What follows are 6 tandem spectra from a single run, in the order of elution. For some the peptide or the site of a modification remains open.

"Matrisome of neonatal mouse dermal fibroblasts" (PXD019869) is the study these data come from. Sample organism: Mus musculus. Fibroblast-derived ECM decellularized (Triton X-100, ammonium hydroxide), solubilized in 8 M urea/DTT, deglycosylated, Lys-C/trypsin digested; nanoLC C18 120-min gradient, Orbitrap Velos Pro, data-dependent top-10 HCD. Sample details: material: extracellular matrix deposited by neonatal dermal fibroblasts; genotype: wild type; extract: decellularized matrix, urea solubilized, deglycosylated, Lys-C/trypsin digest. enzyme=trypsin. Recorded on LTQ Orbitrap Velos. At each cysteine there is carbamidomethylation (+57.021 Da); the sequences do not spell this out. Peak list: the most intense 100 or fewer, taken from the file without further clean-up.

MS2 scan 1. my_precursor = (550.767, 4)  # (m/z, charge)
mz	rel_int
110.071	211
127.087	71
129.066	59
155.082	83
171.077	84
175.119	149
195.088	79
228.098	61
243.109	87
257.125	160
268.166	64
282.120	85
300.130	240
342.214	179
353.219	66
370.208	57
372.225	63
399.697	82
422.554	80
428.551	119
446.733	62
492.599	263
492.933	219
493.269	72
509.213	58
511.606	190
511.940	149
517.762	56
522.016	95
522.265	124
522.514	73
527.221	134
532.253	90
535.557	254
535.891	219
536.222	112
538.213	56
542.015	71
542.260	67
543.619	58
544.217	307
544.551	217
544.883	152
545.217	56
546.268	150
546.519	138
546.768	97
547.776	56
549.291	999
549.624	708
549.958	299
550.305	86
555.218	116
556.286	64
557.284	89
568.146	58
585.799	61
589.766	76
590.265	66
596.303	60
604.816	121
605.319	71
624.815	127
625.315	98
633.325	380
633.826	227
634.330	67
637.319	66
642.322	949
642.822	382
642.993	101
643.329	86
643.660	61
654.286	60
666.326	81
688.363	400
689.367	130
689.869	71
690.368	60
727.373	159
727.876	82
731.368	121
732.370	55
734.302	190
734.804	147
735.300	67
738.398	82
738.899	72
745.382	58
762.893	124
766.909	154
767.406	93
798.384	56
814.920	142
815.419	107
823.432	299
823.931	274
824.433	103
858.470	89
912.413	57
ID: DGTSGHP[+15.9949]GPIGPP[+15.9949]GPRGNRGER
Chance of being right: 30%
Next best: DGTSGHP[+15.9949]GPIGPPGP[+15.9949]RGNRGER, probability 5%
Localization is not certain.
Measured neutral mass: 2199.039 Da
Fragment annotation for the leading candidate: 633.325 y12^2+, 823.432 y16^2+, 823.931 y16^2+ M+1, 492.599 y14^3+, 633.826 y12^2+ M+1, 492.933 y14^3+ M+1, 110.071 immonium H, 511.606 y15^3+, 766.909 y15^2+, 546.268 precursor-H2O^4+, 175.119 y1, 511.940 y15^3+ M+1, 814.920 y16-NH3^2+, 546.519 precursor-NH3^4+, 527.221 a6, 624.815 y12-NH3^2+, 522.265 y21^4+ M+1, 604.816 y11^2+, 555.218 b6, 815.419 y16-NH3^2+ M+1, 824.433 y16^2+ M+2, 642.993 y19^3+, 625.315 y12-NH3^2+ M+1, 546.768 precursor-NH3^4+ M+1, 522.016 y21^4+, 767.406 y15^2+ M+1, 643.329 y19^3+ M+1, 282.120 int. SGH, 738.398 y14^2+, 422.554 y12^3+, 522.514 y21^4+ M+2, 493.269 y14^3+ M+2, 738.899 y14^2+ M+1, 605.319 y11^2+ M+1, 634.330 y12^2+ M+2, 556.286 y10^2+, 268.166 int. GPI, 643.660 y19^3+ M+2, 596.303 y11-NH3^2+

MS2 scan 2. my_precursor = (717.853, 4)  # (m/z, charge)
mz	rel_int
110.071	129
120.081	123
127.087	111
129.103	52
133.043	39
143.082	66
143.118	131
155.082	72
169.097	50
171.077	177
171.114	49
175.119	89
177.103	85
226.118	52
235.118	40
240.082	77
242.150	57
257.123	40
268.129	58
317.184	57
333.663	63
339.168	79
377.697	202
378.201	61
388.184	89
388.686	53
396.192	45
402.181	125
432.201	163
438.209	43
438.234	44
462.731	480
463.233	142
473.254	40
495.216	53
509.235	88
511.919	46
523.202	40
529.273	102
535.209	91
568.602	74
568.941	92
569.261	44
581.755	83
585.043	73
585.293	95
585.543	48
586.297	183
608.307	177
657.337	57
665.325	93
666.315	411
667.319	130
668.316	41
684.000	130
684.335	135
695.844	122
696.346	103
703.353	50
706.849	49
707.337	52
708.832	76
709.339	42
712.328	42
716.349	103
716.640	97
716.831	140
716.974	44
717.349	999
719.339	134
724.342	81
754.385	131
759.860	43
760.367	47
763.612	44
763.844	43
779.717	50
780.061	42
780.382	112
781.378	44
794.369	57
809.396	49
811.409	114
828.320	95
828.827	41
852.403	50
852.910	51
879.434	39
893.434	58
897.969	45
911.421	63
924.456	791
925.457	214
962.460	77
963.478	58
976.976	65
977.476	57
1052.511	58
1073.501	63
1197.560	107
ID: GLP[+15.9949]GPP[+15.9949]GAVGPAGKDGEAGAQGAP[+15.9949]GPAGPAGER
Chance of being right: 35%
Measured neutral mass: 2867.383 Da
Fragment annotation: 924.456 y10, 462.731 y10^2+, 925.457 y10 M+1, 377.697 y8^2+, 586.297 y6, 608.307 b7, 463.233 y10^2+ M+1, 754.385 y8, 143.118 a2, 811.409 y9, 529.273 y5, 175.119 y1, 509.235 int. P[+15.9949]GPP[+15.9949]GA, 339.168 int. PP[+15.9949]GA, 378.201 y8^2+ M+1, 1052.511 y12, 268.129 int. P[+15.9949]GP, 794.369 y9-NH3, 657.337 y7, 226.118 int. GPA, 171.114 b2, 809.396 b19^2+, 438.234 b5, 569.261 y6-NH3, 257.123 int. GAQ

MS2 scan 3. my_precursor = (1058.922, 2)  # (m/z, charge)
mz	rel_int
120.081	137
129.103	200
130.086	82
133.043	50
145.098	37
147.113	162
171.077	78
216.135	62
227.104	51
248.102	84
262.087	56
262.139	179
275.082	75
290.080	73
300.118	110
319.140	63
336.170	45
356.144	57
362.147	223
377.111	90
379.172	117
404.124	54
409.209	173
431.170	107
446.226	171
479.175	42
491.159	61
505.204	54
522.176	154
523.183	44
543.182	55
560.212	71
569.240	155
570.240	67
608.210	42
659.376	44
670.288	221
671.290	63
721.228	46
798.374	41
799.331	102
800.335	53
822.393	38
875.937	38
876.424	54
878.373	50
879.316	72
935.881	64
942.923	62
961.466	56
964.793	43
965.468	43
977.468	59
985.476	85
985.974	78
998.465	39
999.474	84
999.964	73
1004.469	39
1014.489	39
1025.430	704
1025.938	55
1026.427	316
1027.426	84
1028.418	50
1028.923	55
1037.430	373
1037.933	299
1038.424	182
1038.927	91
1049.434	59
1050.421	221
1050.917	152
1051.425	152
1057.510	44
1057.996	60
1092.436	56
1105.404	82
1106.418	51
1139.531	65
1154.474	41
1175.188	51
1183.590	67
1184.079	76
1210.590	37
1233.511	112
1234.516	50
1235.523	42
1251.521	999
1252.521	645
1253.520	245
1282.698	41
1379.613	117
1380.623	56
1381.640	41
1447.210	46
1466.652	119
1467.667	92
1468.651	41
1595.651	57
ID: [+43.0058]-GFNCESKPEPEETCFDK
Chance of being right: 85%
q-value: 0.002
Measured neutral mass: 2115.829 Da
Fragment annotation: 1251.521 y10, 1025.430 y8, 1252.521 y10 M+1, 1026.427 y8 M+1, 1253.520 y10 M+2, 362.147 b3, 1050.421 precursor-NH3^2+, 670.288 y5, 129.103 y1-H2O, 262.139 y2, 409.209 y3, 147.113 y1, 569.240 y4, 522.176 b4, 1050.917 precursor-NH3^2+ M+1, 1051.425 precursor-NH3^2+ M+2, 120.081 immonium F, 1466.652 y12, 1379.613 y11, 1233.511 y10-H2O, 799.331 y6, 1467.667 y12 M+1, 377.111 int. CES, 1027.426 y8 M+2, 248.102 b2, 130.086 y1-NH3, 275.082 int. NC, 290.080 int. CE, 570.240 y4 M+1, 671.290 y5 M+1, 216.135 int. SK, 491.159 int. NCES, 356.144 int. EPE, 1092.436 b9, 262.087 int. TC, 1380.623 y11 M+1, 404.124 int. NCE, 800.335 y6 M+1, 227.104 int. PE, 1234.516 y10-H2O M+1, 133.043 immonium C(cam), 878.373 y14^2+, 721.228 b6-NH3, 523.183 b4 M+1, 1235.523 y10-H2O M+2, 1154.474 y9

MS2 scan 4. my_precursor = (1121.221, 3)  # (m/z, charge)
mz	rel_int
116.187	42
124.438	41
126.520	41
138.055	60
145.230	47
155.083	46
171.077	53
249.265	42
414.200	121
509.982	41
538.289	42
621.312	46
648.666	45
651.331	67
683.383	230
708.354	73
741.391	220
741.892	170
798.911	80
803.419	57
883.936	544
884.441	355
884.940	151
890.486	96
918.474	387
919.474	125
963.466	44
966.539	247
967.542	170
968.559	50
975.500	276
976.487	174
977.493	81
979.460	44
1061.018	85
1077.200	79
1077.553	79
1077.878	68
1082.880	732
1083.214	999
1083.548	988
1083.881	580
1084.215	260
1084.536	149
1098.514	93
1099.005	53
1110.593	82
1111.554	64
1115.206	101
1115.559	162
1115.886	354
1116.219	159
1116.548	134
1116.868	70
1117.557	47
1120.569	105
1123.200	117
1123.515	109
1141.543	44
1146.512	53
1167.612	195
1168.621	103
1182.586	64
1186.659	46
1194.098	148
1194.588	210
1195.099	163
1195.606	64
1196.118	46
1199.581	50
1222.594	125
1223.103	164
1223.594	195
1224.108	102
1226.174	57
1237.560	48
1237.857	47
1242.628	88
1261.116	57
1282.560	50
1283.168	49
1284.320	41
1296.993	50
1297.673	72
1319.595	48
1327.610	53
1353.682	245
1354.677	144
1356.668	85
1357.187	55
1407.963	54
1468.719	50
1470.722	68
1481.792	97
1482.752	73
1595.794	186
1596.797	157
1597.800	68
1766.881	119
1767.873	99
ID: DGPRGPAGPIGPP[+15.9949]GPAGQP[+15.9949]GDKGEGGSP[+15.9949]GLP[+15.9949]GIAGPR
Chance of being right: 35%
Measured neutral mass: 3360.641 Da
Fragment annotation: 1083.214 y36^3+ M+1, 1083.548 y36^3+ M+2, 1082.880 y36^3+, 1083.881 y36^3+ M+3, 883.936 y19^2+, 918.474 b10, 884.441 y19^2+ M+1, 1115.886 precursor-NH3^3+ M+1, 975.500 b11, 966.539 y10, 1353.682 y15, 683.383 y7, 741.391 y16^2+, 1223.594 y27^2+ M+2, 1167.612 y13, 1595.794 b18, 976.487 y21^2+, 741.892 y16^2+ M+1, 967.542 y10 M+1, 1223.103 y27^2+ M+1, 1115.559 precursor-NH3^3+, 1116.219 precursor-NH3^3+ M+2, 1596.797 b18 M+1, 884.940 y19^2+ M+2, 1194.098 y26^2+, 1354.677 y15 M+1, 1116.548 precursor-NH3^3+ M+3, 919.474 b10 M+1, 1222.594 y27^2+, 414.200 int. P[+15.9949]GDK, 1766.881 y19, 1168.621 y13 M+1, 1115.206 precursor-H2O^3+, 1767.873 y19 M+1, 1481.792 y16, 890.486 a10, 1242.628 b14, 1110.593 y12, 798.911 y17^2+, 708.354 b8, 1597.800 b18 M+2, 651.331 b7, 171.077 int. P[+15.9949]G, 1468.719 y33^2+, 155.083 int. GP

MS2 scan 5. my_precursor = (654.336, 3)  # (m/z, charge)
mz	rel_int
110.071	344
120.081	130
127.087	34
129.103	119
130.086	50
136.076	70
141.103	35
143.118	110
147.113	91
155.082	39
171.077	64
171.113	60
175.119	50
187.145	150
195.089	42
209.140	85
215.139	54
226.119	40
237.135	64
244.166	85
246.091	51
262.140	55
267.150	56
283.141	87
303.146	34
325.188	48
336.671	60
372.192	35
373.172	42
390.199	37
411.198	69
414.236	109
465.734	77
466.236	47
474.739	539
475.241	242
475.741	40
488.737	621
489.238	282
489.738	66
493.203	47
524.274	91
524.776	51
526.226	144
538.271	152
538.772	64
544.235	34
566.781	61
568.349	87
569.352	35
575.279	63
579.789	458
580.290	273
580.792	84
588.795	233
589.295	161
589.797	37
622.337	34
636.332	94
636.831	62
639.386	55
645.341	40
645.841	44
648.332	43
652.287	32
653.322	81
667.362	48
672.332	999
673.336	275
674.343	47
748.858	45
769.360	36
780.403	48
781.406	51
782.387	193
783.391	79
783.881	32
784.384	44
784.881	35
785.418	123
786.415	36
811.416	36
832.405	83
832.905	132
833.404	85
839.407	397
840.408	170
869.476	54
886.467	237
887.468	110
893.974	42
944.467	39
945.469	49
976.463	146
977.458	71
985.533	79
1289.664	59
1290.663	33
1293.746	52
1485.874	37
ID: YRFLSN[+0.9840]GHVTIPGQQDK
Chance of being right: 99%
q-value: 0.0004
Measured neutral mass: 1959.986 Da
Fragment annotation: 672.332 y6, 488.737 b8^2+, 579.789 b10-H2O^2+, 839.407 b7, 110.071 immonium H, 489.238 b8^2+ M+1, 673.336 y6 M+1, 580.290 b10-H2O^2+ M+1, 886.467 y8, 588.795 b10^2+, 782.387 b6, 840.408 b7 M+1, 589.295 b10^2+ M+1, 538.271 b9^2+, 187.145 int. TI-CO, 976.463 b8, 526.226 int. PGQQD, 120.081 immonium F, 785.418 y7, 129.103 y1-H2O, 887.468 y8 M+1, 636.332 b11-H2O^2+, 147.113 y1, 283.141 int. PGQ, 209.140 int. HV-CO, 580.792 b10-H2O^2+ M+2, 985.533 y9, 783.391 b6 M+1, 977.458 b8 M+1, 136.076 immonium Y, 411.198 b7-H2O^2+, 489.738 b8^2+ M+2, 237.135 int. HV, 538.772 b9^2+ M+1, 575.279 y5, 636.831 b11-H2O^2+ M+1, 336.671 y6^2+, 1289.664 b11, 262.140 y2, 215.139 int. TI, 130.086 y1-NH3, 667.362 b5, 674.343 y6 M+2, 645.841 b11^2+ M+1, 648.332 precursor-H2O^3+, 195.089 int. GH, 373.172 y3-NH3, 645.341 b11^2+, 155.082 int. PG, 390.199 y3, 589.797 b10^2+ M+2, 786.415 y7 M+1, 811.416 a7, 372.192 y3-H2O, 127.087 int. PG-CO, 303.146 b2-NH3, 1290.663 b11 M+1

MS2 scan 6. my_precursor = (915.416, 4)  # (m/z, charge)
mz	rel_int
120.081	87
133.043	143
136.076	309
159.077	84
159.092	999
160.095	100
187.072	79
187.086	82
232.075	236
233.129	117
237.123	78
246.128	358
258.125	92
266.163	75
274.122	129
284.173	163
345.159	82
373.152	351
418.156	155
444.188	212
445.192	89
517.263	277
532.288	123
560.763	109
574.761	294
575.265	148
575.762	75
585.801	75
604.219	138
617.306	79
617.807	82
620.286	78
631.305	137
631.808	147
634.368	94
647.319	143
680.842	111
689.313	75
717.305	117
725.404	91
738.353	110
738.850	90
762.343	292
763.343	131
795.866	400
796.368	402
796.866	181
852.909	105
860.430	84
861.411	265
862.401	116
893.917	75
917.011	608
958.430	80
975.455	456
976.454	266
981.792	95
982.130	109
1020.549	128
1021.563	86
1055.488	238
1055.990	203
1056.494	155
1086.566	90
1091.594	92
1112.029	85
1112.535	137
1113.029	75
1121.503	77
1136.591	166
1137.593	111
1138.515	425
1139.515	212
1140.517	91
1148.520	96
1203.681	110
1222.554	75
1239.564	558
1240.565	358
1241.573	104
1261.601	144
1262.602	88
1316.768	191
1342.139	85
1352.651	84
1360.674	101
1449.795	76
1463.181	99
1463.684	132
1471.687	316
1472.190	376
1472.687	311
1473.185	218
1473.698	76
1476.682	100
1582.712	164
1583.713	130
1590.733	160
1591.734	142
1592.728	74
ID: GEWACIPYSQLRDQCIVDDITYNVN[+0.9840]DTFHK
Chance of being right: 99%
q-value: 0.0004
Measured neutral mass: 3657.635 Da
Fragment annotation: 159.092 immonium W, 1239.564 y10, 975.455 y8, 1138.515 y9, 1472.190 y24^2+ M+1, 1240.565 y10 M+1, 246.128 int. CI-CO, 373.152 b3, 1471.687 y24^2+, 1472.687 y24^2+ M+2, 136.076 immonium Y, 762.343 y6, 976.454 y8 M+1, 861.411 y7, 232.075 int. AC, 1473.185 y24^2+ M+3, 1139.515 y9 M+1, 444.188 b4, 1582.712 y13, 284.173 y2, 418.156 int. WAC, 647.319 y5, 133.043 immonium C(cam), 604.219 b5, 1463.684 y24-NH3^2+ M+1, 763.343 y6 M+1, 1583.713 y13 M+1, 274.122 int. CI, 532.288 y4, 717.305 b6, 560.763 y9-H2O^2+, 1241.573 y10 M+2, 160.095 immonium W M+1, 1463.181 y24-NH3^2+, 258.125 int. WA, 1140.517 y9 M+2, 445.192 int. DDIT, 120.081 immonium F, 159.077 a2, 1352.651 y11, 345.159 a3, 958.430 y8-NH3, 187.072 b2, 620.286 y10^2+, 1121.503 y9-NH3, 1222.554 y10-NH3, 266.163 y2-H2O, 689.313 a6